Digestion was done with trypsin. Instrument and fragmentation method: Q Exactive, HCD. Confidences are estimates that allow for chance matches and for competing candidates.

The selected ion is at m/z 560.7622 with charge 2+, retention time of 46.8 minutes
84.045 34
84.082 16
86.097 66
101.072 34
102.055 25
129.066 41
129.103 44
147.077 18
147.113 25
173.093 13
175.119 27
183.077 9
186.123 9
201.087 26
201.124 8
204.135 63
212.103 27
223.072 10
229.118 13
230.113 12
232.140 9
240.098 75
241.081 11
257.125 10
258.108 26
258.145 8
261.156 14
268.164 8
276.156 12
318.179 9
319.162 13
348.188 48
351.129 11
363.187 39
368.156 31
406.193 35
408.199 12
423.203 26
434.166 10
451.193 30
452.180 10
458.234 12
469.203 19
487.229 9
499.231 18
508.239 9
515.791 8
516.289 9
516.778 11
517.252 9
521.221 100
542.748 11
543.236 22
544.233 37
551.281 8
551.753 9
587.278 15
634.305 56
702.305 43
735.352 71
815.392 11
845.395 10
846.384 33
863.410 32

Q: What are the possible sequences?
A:
1) EQQTIDSDGK (99%)

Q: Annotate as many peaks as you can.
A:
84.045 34 immonium E-H2O
84.082 16 immonium K-NH3
86.097 66 immonium L/I
101.072 34 immonium Q
102.055 25 a1
129.066 41 ?
129.103 44 y1-H2O
147.077 18 ?
147.113 25 y1
173.093 13 ?
175.119 27 ?
183.077 9 ?
186.123 9 y2-H2O
201.087 26 ?
201.124 8 internal ID-CO
204.135 63 y2
212.103 27 ?
223.072 10 ?
229.118 13 internal ID
230.113 12 a2
232.140 9 ?
240.098 75 b2-H2O
241.081 11 b2-NH3
257.125 10 internal QQ
258.108 26 b2
258.145 8 ?
261.156 14 ?
268.164 8 ?
276.156 12 ?
318.179 9 ?
319.162 13 y3
348.188 48 ?
351.129 11 ?
363.187 39 ?
368.156 31 b3-H2O
406.193 35 y4
408.199 12 ?
423.203 26 y8-H2O++
434.166 10 ?
451.193 30 ?
452.180 10 ?
458.234 12 ?
469.203 19 b4-H2O
487.229 9 y9-H2O++
499.231 18 ?
508.239 9 ?
515.791 8 ?
516.289 9 ?
516.778 11 ?
517.252 9 ?
521.221 100 y5
542.748 11 ?
543.236 22 ?
544.233 37 ?
551.281 8 ?
551.753 9 precursor-H2O++
587.278 15 ?
634.305 56 y6
702.305 43 ?
735.352 71 y7
815.392 11 ?
845.395 10 y8-H2O
846.384 33 y8-NH3
863.410 32 y8